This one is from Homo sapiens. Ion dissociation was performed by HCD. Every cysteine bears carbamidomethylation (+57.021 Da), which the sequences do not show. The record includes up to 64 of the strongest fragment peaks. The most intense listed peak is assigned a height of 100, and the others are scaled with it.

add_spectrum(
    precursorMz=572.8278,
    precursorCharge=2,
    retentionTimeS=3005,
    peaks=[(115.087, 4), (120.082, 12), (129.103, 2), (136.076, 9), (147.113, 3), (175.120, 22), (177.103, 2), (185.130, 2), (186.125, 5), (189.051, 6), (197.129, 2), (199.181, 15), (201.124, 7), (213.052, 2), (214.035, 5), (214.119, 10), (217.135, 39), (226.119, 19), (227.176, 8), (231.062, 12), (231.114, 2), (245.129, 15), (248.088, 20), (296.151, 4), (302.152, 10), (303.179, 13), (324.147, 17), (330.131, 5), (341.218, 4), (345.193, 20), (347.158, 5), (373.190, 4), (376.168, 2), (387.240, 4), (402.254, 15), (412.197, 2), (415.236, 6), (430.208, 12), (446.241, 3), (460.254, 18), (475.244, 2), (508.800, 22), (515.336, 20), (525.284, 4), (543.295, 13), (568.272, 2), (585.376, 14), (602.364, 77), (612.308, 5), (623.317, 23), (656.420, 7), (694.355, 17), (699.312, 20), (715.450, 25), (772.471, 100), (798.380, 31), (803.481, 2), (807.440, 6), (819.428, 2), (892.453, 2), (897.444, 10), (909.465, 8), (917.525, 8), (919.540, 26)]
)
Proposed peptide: AGPFGLSLVQR (99%)
Modified residues: none; Formula: C52H85N15O14; Theoretical neutral mass: 1143.6400 Da; Error: +0.9 ppm; Share of listed intensity explained: 58%; Protein: 1-acylglycerol-3-phosphate O-acyltransferase ABHD5 (ABHD5, Q8WTS1); Location: 217-227; Measured neutral mass: 1143.641 Da; Residues the ladder does not order: A1-G2, L8-V9
Ion assignments: 175.120 y1 | 303.179 y2 | 515.336 y4 | 602.364 y5 | 715.450 y6 | 772.471 y7 | 919.540 y8 | 508.800 y9++ | 226.119 b3 | 373.190 b4 | 430.208 b5 | 543.295 b6 | 412.197 b5-H2O | 525.284 b6-H2O | 345.193 a4 | 201.124 int. LS | 217.135 int. PF-CO | 245.129 int. PF | 302.152 int. GPF | 341.218 int. LVQ | 415.236 int. PFGL | 120.082 immonium F